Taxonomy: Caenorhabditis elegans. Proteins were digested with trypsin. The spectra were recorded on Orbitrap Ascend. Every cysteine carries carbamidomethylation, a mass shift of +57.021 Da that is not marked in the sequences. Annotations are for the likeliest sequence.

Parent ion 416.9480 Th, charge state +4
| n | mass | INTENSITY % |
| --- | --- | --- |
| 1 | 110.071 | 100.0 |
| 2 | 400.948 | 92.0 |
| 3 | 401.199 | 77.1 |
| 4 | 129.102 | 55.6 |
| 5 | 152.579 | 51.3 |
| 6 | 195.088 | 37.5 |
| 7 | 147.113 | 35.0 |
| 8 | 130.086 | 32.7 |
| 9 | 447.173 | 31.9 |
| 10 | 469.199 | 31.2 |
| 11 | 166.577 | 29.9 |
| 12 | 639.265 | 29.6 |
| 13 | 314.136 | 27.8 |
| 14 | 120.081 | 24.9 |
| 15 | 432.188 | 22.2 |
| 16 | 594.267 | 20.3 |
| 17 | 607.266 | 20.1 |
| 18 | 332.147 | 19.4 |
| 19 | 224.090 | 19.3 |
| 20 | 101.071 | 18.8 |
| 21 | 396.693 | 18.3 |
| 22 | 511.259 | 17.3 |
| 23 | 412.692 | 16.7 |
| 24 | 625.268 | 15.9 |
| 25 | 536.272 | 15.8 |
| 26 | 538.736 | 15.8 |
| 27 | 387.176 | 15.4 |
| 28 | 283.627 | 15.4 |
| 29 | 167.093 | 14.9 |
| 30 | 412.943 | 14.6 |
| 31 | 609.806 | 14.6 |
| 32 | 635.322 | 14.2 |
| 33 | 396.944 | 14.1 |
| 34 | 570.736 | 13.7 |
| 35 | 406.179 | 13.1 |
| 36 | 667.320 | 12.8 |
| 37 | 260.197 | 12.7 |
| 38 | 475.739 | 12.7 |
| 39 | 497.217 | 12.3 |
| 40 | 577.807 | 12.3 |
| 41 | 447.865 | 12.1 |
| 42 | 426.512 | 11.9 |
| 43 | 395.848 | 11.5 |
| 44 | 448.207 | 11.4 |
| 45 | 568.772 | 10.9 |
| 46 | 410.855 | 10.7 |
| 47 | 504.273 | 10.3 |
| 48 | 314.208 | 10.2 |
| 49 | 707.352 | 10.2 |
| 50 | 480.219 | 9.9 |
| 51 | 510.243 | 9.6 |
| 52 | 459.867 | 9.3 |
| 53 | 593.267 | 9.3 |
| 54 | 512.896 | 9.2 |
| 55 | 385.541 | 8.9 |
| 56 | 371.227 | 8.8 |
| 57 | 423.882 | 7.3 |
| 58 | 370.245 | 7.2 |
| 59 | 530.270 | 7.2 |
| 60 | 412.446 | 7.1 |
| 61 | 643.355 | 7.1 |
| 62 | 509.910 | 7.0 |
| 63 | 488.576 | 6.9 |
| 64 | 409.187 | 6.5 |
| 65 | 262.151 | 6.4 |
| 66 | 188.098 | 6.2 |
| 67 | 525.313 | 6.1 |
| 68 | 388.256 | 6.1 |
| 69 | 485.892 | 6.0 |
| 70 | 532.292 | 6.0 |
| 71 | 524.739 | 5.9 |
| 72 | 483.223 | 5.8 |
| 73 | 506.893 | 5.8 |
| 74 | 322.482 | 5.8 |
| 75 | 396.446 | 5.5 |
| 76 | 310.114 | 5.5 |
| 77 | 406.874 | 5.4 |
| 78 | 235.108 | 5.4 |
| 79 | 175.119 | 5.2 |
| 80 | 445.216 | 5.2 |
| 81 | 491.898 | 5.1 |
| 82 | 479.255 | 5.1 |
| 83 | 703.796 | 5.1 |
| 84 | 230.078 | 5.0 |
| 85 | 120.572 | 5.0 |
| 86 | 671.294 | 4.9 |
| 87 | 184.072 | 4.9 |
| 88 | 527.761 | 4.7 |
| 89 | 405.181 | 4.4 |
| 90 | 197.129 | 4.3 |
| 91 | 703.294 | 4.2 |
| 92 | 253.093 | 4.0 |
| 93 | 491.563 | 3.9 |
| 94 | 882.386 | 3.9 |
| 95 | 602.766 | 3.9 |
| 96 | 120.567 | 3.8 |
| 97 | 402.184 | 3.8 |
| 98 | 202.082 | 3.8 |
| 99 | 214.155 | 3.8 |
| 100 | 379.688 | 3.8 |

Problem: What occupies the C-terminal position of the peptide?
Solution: Lysine, symbol K.

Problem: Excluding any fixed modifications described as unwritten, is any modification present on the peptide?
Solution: Yes, it carries oxidation on M9.

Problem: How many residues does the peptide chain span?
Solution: Residue count: 13.

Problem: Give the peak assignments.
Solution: y1 = 147.113, y2 = 260.197, y3 = 388.256, y4 = 525.313, y6²⁺ = 401.199, y7²⁺ = 479.255, y8²⁺ = 536.272, y9²⁺ = 609.806, y9³⁺ = 406.874, y10²⁺ = 667.320, y10³⁺ = 445.216, y12³⁺ = 509.910, b2 = 195.088, b3 = 332.147, b3²⁺ = 166.577, b4 = 447.173, b4²⁺ = 224.090, b8²⁺ = 497.217, b9²⁺ = 570.736, b10²⁺ = 639.265, b10³⁺ = 426.512, b11²⁺ = 703.294, b11³⁺ = 469.199, b12³⁺ = 506.893, y1-H2O = 129.102, y1-NH3 = 130.086, y3-H2O = 370.245, y3-NH3 = 371.227, y8-CH4SO²⁺ = 504.273, y8-NH3²⁺ = 527.761, y9-CH4SO²⁺ = 577.807, y10-CH4SO²⁺ = 635.322, b3-H2O = 314.136, a2 = 167.093, precursor-CH4SO⁴⁺ = 400.948, precursor-H2O⁴⁺ = 412.446, precursor-NH3⁴⁺ = 412.692, internal-HD = 253.093, internal-GHD = 310.114, Imm-Q = 101.071, Imm-H = 110.071, Imm-F = 120.081, precursor-NH3⁴⁺ isotope = 412.943, y12³⁺ isotope = 510.243, b11²⁺ isotope = 703.796

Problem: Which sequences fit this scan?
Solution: HGHDFNREM[Oxidation]HQLK - very high, 99%

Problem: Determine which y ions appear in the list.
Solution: y1, y2, y3, y4, y6, y7, y8, y9, y10 and y12.

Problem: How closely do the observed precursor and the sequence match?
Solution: The error is -0.5 ppm relative to the theoretical m/z of 416.9482.

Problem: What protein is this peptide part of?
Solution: Condensin complex subunit 1 (dpy-28, Q9U2M1), residues 502 to 514.

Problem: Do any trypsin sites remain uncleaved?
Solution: The missed-cleavage count is 1, with no cut after R7.